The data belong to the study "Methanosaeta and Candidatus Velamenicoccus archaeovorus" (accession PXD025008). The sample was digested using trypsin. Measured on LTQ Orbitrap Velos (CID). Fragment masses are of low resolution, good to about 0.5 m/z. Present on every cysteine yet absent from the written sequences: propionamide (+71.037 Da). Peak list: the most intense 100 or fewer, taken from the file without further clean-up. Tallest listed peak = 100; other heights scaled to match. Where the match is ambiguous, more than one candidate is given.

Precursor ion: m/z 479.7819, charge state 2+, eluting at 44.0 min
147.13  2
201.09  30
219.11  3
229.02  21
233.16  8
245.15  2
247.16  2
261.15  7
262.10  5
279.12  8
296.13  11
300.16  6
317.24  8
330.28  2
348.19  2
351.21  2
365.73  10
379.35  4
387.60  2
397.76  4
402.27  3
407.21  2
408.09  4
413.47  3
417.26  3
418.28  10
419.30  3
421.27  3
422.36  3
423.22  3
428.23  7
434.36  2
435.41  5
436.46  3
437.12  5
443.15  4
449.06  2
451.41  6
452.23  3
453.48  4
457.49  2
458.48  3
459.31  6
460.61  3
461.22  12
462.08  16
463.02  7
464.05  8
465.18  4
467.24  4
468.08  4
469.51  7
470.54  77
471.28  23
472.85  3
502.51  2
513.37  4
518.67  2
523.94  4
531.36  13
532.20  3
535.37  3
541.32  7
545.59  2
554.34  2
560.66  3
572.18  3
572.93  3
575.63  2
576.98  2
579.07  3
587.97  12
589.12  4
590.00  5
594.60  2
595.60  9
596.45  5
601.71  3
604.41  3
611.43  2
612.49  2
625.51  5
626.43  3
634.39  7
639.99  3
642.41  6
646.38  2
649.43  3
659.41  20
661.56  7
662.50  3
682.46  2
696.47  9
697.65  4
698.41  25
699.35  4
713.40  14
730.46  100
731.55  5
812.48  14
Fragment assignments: 147.13 [y1 +K], 317.24 [y3 +GI], 418.28 [y4 +T], 531.36 [y5 +I], 659.41 [y6 +Q], 730.46 [y7 +A], 365.73 [y7²⁺], 229.02 [b2 +DI], 428.23 [b4 +AQ], 541.32 [b5 +I], 812.48 [b8 +TGI], 713.40 [y7-NH3], 201.09 [a2], 470.54 [precursor-H2O²⁺], 419.30 [y4 isotope], 532.20 [y5 isotope], 731.55 [y7 isotope]
Sequence: DIAQITGIK
Conf.: firm, 99%
Modified residues: none | Calculated mass: 957.5495 Da | Mass error: -0.3 ppm | Backbone bonds with an ion: 6 of 8 | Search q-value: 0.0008 | Residues whose order the peaks leave open: D1-I2, G7-I8